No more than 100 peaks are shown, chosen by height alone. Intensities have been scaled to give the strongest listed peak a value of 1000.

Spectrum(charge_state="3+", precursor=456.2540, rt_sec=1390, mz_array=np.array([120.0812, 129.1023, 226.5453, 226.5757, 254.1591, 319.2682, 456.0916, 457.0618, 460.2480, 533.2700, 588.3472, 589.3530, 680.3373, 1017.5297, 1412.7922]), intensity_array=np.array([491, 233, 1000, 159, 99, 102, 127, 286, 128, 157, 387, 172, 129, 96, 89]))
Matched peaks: 120.0812 -> immonium F, 129.1023 -> y(1)-H2O, 533.2700 -> b(4), 588.3472 -> y(5), 589.3530 -> y(5) iso1, 680.3373 -> b(5)
Candidate: KFQEFVSTPRK [90%]
Elemental formula: C63H99N17O17
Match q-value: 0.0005
Protein match: ABC transporter substrate-binding protein (CBS1_09695, A0ABX5QTY2)
Protein positions: 529-539
Species: Fervidobacterium changbaicum
Neutral mass: 1365.740 Da

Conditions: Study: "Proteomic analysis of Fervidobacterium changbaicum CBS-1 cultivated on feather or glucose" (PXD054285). Taxonomy: Fervidobacterium changbaicum. The proteins underwent trypsin digestion. The measurements were made on Orbitrap Exploris 480.